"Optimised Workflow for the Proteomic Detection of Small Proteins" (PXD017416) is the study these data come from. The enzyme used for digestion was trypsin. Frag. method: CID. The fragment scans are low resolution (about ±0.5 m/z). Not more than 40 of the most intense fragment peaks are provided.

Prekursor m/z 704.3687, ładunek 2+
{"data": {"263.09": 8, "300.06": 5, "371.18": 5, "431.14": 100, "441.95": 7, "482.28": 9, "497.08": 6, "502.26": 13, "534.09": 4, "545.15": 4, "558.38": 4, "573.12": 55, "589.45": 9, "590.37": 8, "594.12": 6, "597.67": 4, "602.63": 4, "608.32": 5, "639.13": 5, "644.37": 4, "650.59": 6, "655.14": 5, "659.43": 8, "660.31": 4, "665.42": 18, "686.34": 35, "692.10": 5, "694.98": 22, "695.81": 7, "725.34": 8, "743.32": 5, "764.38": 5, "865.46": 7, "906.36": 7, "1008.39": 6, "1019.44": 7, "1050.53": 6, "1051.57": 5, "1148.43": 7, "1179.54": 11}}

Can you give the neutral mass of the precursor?
Subtract 1.00728 from the m/z and multiply the result by 2: 1406.723 Da.

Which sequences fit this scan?
VEEGQTVYIEKL, probability 99%

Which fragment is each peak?
371.18 [y3-H2O+]; 502.26 [y4+]; 644.37 [b6+]; 665.42 [y5+]; 694.98 [parent-H2O++]; 725.34 [b7-H2O+]; 743.32 [b7+]; 764.38 [y6+]; 865.46 [y7+]; 906.36 [b8+]; 1019.44 [b9+]; 1050.53 [y9+]; 1051.57 [y9+ 13C]; 1148.43 [b10+]; 1179.54 [y10+]

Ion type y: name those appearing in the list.
y4, y5, y6, y7, y9 and y10.